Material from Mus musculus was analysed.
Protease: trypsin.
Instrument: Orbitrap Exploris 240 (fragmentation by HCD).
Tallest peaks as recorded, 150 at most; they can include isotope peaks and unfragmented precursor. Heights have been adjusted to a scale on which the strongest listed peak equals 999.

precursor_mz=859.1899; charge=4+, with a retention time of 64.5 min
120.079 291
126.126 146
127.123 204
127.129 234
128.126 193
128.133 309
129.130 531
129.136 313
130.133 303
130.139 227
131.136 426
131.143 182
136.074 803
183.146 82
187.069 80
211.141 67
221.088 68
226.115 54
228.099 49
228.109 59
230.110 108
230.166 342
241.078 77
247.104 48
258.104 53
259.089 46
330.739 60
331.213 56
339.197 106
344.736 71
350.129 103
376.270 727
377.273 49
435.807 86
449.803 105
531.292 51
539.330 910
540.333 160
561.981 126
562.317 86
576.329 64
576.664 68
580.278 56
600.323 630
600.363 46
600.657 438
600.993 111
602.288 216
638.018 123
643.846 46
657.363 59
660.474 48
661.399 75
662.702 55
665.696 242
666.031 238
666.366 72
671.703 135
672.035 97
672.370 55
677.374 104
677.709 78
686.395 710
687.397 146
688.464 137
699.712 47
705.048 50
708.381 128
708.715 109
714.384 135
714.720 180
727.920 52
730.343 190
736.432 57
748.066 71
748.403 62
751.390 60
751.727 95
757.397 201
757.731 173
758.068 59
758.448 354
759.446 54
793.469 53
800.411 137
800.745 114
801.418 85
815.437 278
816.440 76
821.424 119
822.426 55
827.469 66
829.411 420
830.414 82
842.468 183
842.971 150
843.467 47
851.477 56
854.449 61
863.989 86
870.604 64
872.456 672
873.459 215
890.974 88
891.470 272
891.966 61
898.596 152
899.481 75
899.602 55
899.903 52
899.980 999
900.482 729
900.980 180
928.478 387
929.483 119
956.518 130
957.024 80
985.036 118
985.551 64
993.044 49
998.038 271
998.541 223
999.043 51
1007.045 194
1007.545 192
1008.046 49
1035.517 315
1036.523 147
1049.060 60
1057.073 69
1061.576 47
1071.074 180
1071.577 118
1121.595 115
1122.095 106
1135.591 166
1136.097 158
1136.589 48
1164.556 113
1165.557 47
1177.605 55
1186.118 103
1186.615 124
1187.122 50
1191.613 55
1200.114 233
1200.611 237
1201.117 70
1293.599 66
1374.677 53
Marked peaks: 899.98 = b(11)^2+, 539.33 = y(2), 136.07 = Imm-Y, 900.48 = b(11)^2+ isotope, 376.27 = y(1), 686.40 = y(3), 872.46 = y(5), 600.32 = b(11)^3+, 129.13 = reporter ion, 600.66 = b(11)^3+ isotope, 131.14 = reporter ion, 230.17 = intact tag, 1035.52 = y(6), 129.14 = reporter ion, 128.13 = reporter ion, 130.13 = reporter ion, 120.08 = Imm-F, 815.44 = y(4), 891.47 = b(11)-17^2+, 998.04 = b(13)-18^2+, 1200.61 = b(16)^2+ isotope, 127.13 = reporter ion, 1200.11 = b(16)^2+, 130.14 = reporter ion, 998.54 = b(13)-18^2+ isotope, 873.46 = y(5) isotope, 127.12 = reporter ion, 757.40 = b(15)^3+, 1007.05 = b(13)^2+, 128.13 = reporter ion, 1007.55 = b(13)^2+ isotope, 842.47 = b(10)^2+, 131.14 = reporter ion, 900.98 = b(11)^2+ 2nd isotope, 714.72 = b(14)^3+ isotope, 1071.07 = b(14)^2+, 757.73 = b(15)^3+ isotope, 1135.59 = b(15)^2+, 540.33 = y(2) isotope, 1136.10 = b(15)^2+ isotope, 898.60 = b(4), 842.97 = b(10)^2+ isotope, 1036.52 = y(6) isotope, 126.13 = reporter ion, 687.40 = y(3) isotope, 688.46 = b(2), 800.41 = b(16)^3+, 714.38 = b(14)^3+, 671.70 = b(13)^3+, 956.52 = b(12)^2+, 561.98 = b(10)^3+, 638.02 = b(12)^3+, 1071.58 = b(14)^2+ isotope, 800.75 = b(16)^3+ isotope, 1164.56 = y(7), 600.99 = b(11)^3+ 2nd isotope, 230.11 = TQ internal, 449.80 = b(4)^2+, 350.13 = EYG internal, 672.04 = b(13)^3+ isotope, 890.97 = b(11)-18^2+, 562.32 = b(10)^3+ isotope, 183.15 = PI-28 internal, 187.07 = GE internal, 957.02 = b(12)^2+ isotope, 241.08 = EE-18 internal, 816.44 = y(4) isotope, 344.74 = b(2)^2+, 1201.12 = b(16)^2+ 2nd isotope, 221.09 = YG internal, 211.14 = PI internal, 1293.60 = y(8), 870.60 = a(4), 891.97 = b(11)-17^2+ isotope, 854.45 = y(5)-18, 758.07 = b(15)^3+ 2nd isotope, 736.43 = b(8)^2+, 331.21 = b(1), 899.60 = b(4) isotope, 672.37 = b(13)^3+ 2nd isotope, 258.10 = QE internal, 1374.68 = b(19)^2+, 727.92 = b(8)-17^2+, 999.04 = b(13)-18^2+ 2nd isotope, 377.27 = y(1) isotope, 1008.05 = b(13)^2+ 2nd isotope, 1136.59 = b(15)^2+ 2nd isotope, 660.47 = a(2), 1165.56 = y(7) isotope, 843.47 = b(10)^2+ 2nd isotope, 259.09 = EE internal
Suggested sequence: [TMT6plex]-TK[TMT6plex]PIW[Oxidation]TRNPDDITQEEYGEFYK[TMT6plex] [moderate, 70%]
Measured neutral mass: 3432.730 Da